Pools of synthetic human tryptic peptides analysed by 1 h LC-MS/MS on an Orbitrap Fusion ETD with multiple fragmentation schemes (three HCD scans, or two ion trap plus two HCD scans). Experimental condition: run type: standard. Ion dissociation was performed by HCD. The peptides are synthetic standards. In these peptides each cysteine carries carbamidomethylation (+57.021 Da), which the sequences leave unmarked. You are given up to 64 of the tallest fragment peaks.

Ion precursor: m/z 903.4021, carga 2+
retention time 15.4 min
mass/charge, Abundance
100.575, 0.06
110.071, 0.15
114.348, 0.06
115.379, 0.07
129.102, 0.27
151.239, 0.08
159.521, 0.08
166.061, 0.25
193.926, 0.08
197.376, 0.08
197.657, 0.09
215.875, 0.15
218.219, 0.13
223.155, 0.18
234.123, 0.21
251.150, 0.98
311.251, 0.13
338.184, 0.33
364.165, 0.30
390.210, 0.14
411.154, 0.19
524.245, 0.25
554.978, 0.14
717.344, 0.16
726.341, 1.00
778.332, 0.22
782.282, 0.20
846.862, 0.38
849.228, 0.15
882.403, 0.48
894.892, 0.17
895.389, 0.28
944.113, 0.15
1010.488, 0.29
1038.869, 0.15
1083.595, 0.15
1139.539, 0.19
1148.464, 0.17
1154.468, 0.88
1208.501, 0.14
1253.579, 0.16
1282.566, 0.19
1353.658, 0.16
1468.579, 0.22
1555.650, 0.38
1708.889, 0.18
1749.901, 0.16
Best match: LHSGEKPFQCEECGK
Match probability: 0.99
Mods: only the fixed ones
Calculated mass: 1804.7873 Da
Precursor error: +1.3 ppm
Bonds covered: 7 of 14
Precursor neutral mass: 1804.790 Da
Annotation: imm(H) (110.071), y1-H2O (129.102), a2 (223.155), b2 (251.150), b3 (338.184), y3 (364.165), b5 (524.245), y13++ (778.332), y6 (782.282), y14++ (846.862), prec-NH3++ (894.892), prec-NH3++ M+1 (895.389), y9 (1154.468), y10 (1282.566), y13 (1555.650)